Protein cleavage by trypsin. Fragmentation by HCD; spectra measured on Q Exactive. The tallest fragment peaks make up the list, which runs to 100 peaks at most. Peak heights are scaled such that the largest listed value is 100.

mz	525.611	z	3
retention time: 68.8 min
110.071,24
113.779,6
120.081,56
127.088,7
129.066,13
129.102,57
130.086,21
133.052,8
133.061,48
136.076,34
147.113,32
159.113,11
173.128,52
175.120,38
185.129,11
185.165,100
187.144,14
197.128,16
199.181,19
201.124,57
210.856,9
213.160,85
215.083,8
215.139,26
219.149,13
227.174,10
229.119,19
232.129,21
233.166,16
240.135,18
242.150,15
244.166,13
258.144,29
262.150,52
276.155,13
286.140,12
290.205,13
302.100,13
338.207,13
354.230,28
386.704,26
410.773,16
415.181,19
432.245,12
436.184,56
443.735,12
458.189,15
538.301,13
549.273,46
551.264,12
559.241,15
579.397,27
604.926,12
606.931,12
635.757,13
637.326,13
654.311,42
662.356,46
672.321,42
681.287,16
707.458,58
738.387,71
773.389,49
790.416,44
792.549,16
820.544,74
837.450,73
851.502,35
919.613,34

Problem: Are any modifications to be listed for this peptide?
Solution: Yes, report carbamidomethylation on C11.

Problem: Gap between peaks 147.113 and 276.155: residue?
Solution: Taking the difference yields 129.042, in agreement with glutamate (E), residue mass 129.043.

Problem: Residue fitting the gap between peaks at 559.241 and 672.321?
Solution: The gap equals 113.080 and corresponds to leucine or isoleucine (L/I), which has a residue mass of 113.084.

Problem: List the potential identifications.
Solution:
1. EKGEDLIQILC[+57.0215]EK | confident

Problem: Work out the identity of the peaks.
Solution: 129.102 -> y1-H2O, 436.184 -> y3, 773.389 -> y6-NH3, 549.273 -> y4, 662.356 -> y5, 790.416 -> y6, 654.311 -> b6-H2O, 672.321 -> b6, 147.113 -> y1, 258.144 -> b2, 386.704 -> y6-H2O 2+, 130.086 -> y1-NH3, 415.181 -> int. GEDL, 240.135 -> b2-H2O, 559.241 -> b5, 302.100 -> int. GED, 276.155 -> y2, 443.735 -> y7-NH3 2+

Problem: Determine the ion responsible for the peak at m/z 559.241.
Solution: m/z 559.241 is labelled b5, which refers to the first 5 residues (EKGED), charge 1+.

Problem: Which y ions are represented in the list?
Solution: y1, y2, y3, y4, y5 and y6.

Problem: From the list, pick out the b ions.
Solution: b2, b5 and b6.

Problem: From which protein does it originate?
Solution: Hematopoietic progenitor cell antigen CD34 (Cd34, Q64314), residues 202 to 214.